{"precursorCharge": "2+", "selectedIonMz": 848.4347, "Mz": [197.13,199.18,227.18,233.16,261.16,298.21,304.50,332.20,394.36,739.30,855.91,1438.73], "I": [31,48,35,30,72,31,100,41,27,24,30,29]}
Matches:
1. FLQDTIEEM(ox)ALKNK [tentative]
Explained peaks: a2+ (233.16), b2+ (261.16)

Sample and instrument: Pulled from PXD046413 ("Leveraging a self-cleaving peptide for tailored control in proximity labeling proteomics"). Species: Homo sapiens. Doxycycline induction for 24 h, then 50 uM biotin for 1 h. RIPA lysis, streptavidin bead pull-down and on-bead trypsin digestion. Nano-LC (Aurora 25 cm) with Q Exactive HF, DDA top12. Sample details: material: cells; extract: streptavidin pull-down of biotinylated proteins. enzyme=trypsin. Data were collected on Q Exactive HF. Processing: isotope clusters collapsed and converted to charge 1; other peaks left as measured.